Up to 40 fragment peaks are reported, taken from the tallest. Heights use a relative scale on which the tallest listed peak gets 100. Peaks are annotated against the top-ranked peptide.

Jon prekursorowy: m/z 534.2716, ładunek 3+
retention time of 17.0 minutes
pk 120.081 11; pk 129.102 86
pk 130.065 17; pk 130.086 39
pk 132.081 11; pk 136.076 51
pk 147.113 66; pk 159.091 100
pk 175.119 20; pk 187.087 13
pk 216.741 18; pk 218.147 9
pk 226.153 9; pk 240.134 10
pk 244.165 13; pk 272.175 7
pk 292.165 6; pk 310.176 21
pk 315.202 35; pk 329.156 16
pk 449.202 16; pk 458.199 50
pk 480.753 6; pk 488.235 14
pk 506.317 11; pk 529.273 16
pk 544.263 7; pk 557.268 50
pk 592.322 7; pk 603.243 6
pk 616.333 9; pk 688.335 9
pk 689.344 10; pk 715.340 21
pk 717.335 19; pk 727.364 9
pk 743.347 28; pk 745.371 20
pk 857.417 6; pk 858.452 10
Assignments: y1-H2O+ at 129.10, y1-NH3+ at 130.09, y1+ at 147.11, imm. W at 159.09, y2+ at 218.15, y3+ at 315.20, b3+ at 329.16, b4+ at 458.20, a5+ at 529.27, IEK[Carboxymethyl]D internal at 544.26, b5+ at 557.27, y5+ at 616.33, y6-H2O+ at 727.36, b6+ at 743.35, y6+ at 745.37, y7+ at 858.45
Peptide: RGDEVWIEK[Carboxymethyl]DPAK
Confidence: possible, 50%

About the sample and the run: Organism(s): Mus musculus. Anti-HA magnetic bead immunoprecipitation from cell lysates, SDS elution, SDS-PAGE, digestion and labelling; EASY-nLC 1200 coupled to Q Exactive HF-X; searched with Proteome Discoverer 2.2. The sample: strain: E14 embryonic stem cells; material: cells; treatment: bait: 3HA-Ssrp1; extract: anti-HA immunoprecipitation. Digest: trypsin. MS/MS fragmentation: HCD.